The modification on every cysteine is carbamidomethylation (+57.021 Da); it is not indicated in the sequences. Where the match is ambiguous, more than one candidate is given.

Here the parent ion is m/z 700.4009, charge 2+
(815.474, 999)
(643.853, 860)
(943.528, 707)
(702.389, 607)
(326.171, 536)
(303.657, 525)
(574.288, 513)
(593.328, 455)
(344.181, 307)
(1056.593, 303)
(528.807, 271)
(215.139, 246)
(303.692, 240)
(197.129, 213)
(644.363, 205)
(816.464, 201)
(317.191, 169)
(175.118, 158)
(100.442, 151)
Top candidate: ITELQLKEQAAR
Confidence: 99%
Other possibilities: -
Modified residues: none
Calculated mass: 1398.7831 Da
Matched intensity: 79%
Backbone bonds with an ion: 9 of 11
Marked peaks:
175.118,y_1
317.191,y_3
574.288,y_5
702.389,y_6
815.474,y_7
943.528,y_8
528.807,y_9(2+)
593.328,y_10(2+)
643.853,y_11(2+)
215.139,b_2
344.181,b_3
197.129,b_2-18
326.171,b_3-18

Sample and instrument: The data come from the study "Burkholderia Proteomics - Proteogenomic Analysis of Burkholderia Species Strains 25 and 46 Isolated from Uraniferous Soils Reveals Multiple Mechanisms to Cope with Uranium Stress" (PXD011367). The material is from Burkholderia sp. H5.7(2011). Sample details: strain: SRS-46; genome: SAMN08567954; material: cells; treatment: untreated (no uranium); dose: 0 µM uranium; time: 1 day; medium: 4 M medium with 0.04% yeast extract. Digestion protease: trypsin. The experiment used Q Exactive as its mass spectrometer.